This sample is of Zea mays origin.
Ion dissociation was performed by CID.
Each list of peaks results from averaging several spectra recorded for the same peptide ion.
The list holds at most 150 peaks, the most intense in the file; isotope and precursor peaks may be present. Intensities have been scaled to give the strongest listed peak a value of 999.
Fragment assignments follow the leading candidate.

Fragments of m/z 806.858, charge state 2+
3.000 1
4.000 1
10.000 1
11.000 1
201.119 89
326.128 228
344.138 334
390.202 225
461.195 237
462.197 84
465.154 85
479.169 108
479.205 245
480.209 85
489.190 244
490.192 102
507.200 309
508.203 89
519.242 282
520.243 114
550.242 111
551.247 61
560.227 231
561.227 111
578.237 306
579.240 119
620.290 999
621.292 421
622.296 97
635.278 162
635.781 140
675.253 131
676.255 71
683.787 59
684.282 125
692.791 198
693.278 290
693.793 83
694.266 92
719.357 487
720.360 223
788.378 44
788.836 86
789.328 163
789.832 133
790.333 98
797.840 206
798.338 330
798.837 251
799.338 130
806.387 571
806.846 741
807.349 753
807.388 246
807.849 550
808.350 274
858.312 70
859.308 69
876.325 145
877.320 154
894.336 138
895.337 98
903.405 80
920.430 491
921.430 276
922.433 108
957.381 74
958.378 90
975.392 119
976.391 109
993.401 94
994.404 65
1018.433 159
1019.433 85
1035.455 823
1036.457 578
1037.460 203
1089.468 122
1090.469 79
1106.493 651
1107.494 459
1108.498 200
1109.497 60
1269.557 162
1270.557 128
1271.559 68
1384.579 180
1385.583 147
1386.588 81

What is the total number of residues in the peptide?
It has 14 residues.

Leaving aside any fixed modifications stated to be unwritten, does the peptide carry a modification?
Modifications to report: none.

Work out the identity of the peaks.
a(2) = 201.119, b(3)-H2O = 326.128, b(3) = 344.138, y(3) = 390.202, internal DYAD = 465.154, a(4) = 479.205, a(4) iso1 = 480.209, b(4)-H2O = 489.190, b(4)-H2O iso1 = 490.192, b(4) = 507.200, b(4) iso1 = 508.203, y(4) = 519.242, y(4) iso1 = 520.243, a(5) = 550.242, a(5) iso1 = 551.247, b(5)-H2O = 560.227, b(5)-H2O iso1 = 561.227, b(5) = 578.237, b(5) iso1 = 579.240, y(5) = 620.290, y(5) iso1 = 621.292, y(5) iso2 = 622.296, y(11)(2+) = 635.278, y(11)(2+) iso1 = 635.781, b(6)-H2O = 675.253, b(6)-H2O iso1 = 676.255, y(12)-H2O(2+) = 683.787, y(12)-NH3(2+) = 684.282, y(12)(2+) = 692.791, y(6) = 719.357, y(6) iso1 = 720.360, y(7)-H2O = 788.378, prec-H2O(2+) = 797.840, prec-NH3(2+) = 798.338, prec-NH3(2+) iso1 = 798.837, prec-NH3(2+) iso2 = 799.338, prec(2+) = 806.846, prec(2+) iso1 = 807.349, prec(2+) iso2 = 807.849, prec(2+) iso3 = 808.350, b(8)-H2O = 876.325, b(8)-H2O iso1 = 877.320, b(8) = 894.336, b(8) iso1 = 895.337, y(8)-NH3 = 903.405, y(8) = 920.430, y(8) iso1 = 921.430, y(8) iso2 = 922.433, b(9)-H2O = 975.392, b(9)-H2O iso1 = 976.391, b(9) = 993.401, b(9) iso1 = 994.404, y(9)-NH3 = 1018.433, y(9)-NH3 iso1 = 1019.433, y(9) = 1035.455, y(9) iso1 = 1036.457, y(9) iso2 = 1037.460, y(10)-NH3 = 1089.468, y(10)-NH3 iso1 = 1090.469, y(10) = 1106.493, y(10) iso1 = 1107.494, y(10) iso2 = 1108.498, y(10) iso3 = 1109.497, y(11) = 1269.557, y(11) iso1 = 1270.557, y(11) iso2 = 1271.559, y(12) = 1384.579, y(12) iso1 = 1385.583, y(12) iso2 = 1386.588

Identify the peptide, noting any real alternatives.
EVDYADNSVTENTR
Est. probability: 99%
Lower-ranked matches: none in contention

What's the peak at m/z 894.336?
m/z 894.336 corresponds to b(8), i.e. the first 8 residues (EVDYADNS), charge 1+.

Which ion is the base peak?
Identity of m/z 620.290: y(5) - the last 5 residues (TENTR), charge 1+.

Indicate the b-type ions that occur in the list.
b3, b4, b5, b8 and b9.

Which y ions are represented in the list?
y3, y4, y5, y6, y8, y9, y10, y11 and y12.